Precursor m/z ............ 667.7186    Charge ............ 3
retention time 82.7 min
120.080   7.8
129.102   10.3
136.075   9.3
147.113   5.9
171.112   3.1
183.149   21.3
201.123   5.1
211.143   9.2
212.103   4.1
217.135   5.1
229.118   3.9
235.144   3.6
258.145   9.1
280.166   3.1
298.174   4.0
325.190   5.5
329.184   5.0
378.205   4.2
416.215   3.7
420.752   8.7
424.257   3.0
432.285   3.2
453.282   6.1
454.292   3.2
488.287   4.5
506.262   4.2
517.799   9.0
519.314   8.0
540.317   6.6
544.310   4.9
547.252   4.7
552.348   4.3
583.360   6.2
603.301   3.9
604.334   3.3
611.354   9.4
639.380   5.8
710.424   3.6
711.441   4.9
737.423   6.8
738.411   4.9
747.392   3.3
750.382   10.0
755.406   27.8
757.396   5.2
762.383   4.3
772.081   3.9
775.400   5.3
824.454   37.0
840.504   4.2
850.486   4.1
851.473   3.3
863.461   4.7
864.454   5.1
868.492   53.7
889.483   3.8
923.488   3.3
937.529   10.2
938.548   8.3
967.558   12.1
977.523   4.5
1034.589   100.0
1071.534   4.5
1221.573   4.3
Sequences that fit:
  SGLASKPNIVPISAFSTALK | confident
PTMs: none | Monoisotopic mass: 2000.1306 Da | Mass error: +1.7 ppm | Backbone bonds with an ion: 13 of 19 | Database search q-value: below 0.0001 | Stretches of unproven order: S1-L3, P7-N8, A14-F15, T17-L19
Fragment annotation:
120.080   7.8 (Imm-F)
129.102   10.3 (y1-H2O)
136.075   9.3 (unknown)
147.113   5.9 (y1)
171.112   3.1 (int. GL)
183.149   21.3 (int. PI-CO)
201.123   5.1 (int. IS)
211.143   9.2 (int. PI)
212.103   4.1 (int. PN)
217.135   5.1 (unknown)
229.118   3.9 (unknown)
235.144   3.6 (unknown)
258.145   9.1 (b3)
280.166   3.1 (int. PIS-H2O)
298.174   4.0 (int. PIS)
325.190   5.5 (int. PNI)
329.184   5.0 (b4)
378.205   4.2 (b8^2)
416.215   3.7 (b5)
420.752   8.7 (unknown)
424.257   3.0 (int. PNIV)
432.285   3.2 (y4)
453.282   6.1 (int. KPNI)
454.292   3.2 (unknown)
488.287   4.5 (unknown)
506.262   4.2 (unknown)
517.799   9.0 (y10^2)
519.314   8.0 (y5)
540.317   6.6 (unknown)
544.310   4.9 (b6)
547.252   4.7 (unknown)
552.348   4.3 (unknown)
583.360   6.2 (unknown)
603.301   3.9 (unknown)
604.334   3.3 (unknown)
611.354   9.4 (unknown)
639.380   5.8 (unknown)
710.424   3.6 (unknown)
711.441   4.9 (unknown)
737.423   6.8 (y7)
738.411   4.9 (unknown)
747.392   3.3 (unknown)
750.382   10.0 (unknown)
755.406   27.8 (b8)
757.396   5.2 (unknown)
762.383   4.3 (unknown)
772.081   3.9 (unknown)
775.400   5.3 (unknown)
824.454   37.0 (y8)
840.504   4.2 (unknown)
850.486   4.1 (b9-H2O)
851.473   3.3 (unknown)
863.461   4.7 (unknown)
864.454   5.1 (unknown)
868.492   53.7 (b9)
889.483   3.8 (unknown)
923.488   3.3 (unknown)
937.529   10.2 (y9)
938.548   8.3 (unknown)
967.558   12.1 (b10)
977.523   4.5 (unknown)
1034.589   100.0 (y10)
1071.534   4.5 (unknown)
1221.573   4.3 (unknown)
Apparently also in the isolation window: IDENLFDDVVR/2 at m/z 667.83, with b2 229.118, y4 488.287, y6 750.382, y7 863.461, y10 1221.573

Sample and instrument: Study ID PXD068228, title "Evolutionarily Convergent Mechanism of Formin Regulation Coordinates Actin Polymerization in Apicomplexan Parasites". Sampled organism(s): Toxoplasma gondii ME49. Experimental condition: strain: ME49; extract: in-gel tryptic digest. Digestion protease: trypsin. The measurements were made on Orbitrap Eclipse.